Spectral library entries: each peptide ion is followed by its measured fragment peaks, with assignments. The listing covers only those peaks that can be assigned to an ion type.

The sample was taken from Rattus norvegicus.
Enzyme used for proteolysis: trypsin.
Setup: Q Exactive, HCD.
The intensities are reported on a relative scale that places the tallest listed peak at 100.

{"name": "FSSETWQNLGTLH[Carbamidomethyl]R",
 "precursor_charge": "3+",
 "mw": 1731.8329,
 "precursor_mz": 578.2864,
 "moz": [159.092, 175.119, 207.113, 217.100, 235.107, 318.128, 369.201, 482.284, 583.328, 640.353, 749.873, 753.435, 867.480, 978.520, 995.530],
 "h": [53, 88, 61, 15, 14, 13, 28, 23, 18, 100, 12, 26, 53, 19, 40],
 "assignment": ["immonium W", "y_1", "a_2", "b_2-H2O", "b_2", "int SET", "y_2", "y_3", "y_4", "y_5", "y_12++", "y_6", "y_7", "y_8-NH3", "y_8"]}
P(correct): 90%